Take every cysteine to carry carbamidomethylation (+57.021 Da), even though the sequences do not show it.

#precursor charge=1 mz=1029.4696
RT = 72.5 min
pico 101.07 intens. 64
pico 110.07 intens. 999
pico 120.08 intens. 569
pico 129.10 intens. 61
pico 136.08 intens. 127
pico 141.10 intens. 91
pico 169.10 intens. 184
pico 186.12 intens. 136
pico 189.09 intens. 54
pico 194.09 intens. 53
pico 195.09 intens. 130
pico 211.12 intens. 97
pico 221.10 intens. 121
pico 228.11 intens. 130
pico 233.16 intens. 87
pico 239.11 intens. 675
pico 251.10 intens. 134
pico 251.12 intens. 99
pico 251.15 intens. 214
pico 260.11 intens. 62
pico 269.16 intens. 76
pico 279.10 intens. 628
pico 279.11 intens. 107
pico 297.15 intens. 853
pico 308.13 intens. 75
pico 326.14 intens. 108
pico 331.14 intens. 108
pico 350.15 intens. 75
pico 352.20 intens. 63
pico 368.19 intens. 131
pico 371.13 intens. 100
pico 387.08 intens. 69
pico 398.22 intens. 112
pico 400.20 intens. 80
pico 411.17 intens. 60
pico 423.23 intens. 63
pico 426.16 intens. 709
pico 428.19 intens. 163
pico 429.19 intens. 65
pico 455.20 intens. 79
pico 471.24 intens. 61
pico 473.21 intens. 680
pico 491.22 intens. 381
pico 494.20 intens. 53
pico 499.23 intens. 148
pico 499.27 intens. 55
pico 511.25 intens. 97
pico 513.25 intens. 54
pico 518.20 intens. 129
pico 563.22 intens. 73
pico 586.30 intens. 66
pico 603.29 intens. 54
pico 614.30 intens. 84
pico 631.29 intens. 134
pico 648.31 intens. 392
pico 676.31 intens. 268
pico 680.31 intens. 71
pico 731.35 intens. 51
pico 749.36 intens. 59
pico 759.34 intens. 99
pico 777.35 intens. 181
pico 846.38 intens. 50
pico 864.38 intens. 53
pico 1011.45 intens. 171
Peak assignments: 491.22 = y(4); 279.10 = b(2); 426.16 = b(3); 676.31 = b(5); 777.35 = b(6); 864.38 = b(7); 473.21 = y(4)-18; 586.30 = y(5)-18; 759.34 = b(6)-18; 846.38 = b(7)-18; 251.10 = a(2); 648.31 = a(5); 749.36 = a(6); 1011.45 = parent-18; 189.09 = internal TS; 211.12 = internal HT-28; 221.10 = internal HT-18; 239.11 = internal HT; 251.15 = internal IH; 308.13 = internal HTS-18; 326.14 = internal HTS; 352.20 = internal IHT; 398.22 = internal FIH; 499.27 = internal FIHT; 513.25 = internal DFIH; 110.07 = immonium H; 120.08 = immonium F; 136.08 = immonium Y
Plausible peptides:
1. YDFIHTSF (confidence 99%)
Modifications: none | Formula: C50H64N10O14 | Observed mass: 1028.462 Da

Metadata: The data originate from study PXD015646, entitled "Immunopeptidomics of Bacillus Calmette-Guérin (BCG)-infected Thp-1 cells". Sample details: organism: Homo sapiens infected with Mycobacterium bovis BCG; strain: THP-1; material: macrophage-like cells (PMA-differentiated); treatment: infection with BCG-GFP; extract: HLA class I-bound peptides (W6/32 immunoprecipitation); fraction: pooled odd HPLC fractions. Sample preparation did not include digestion with a protease. For these measurements the instrument was Orbitrap Fusion Lumos.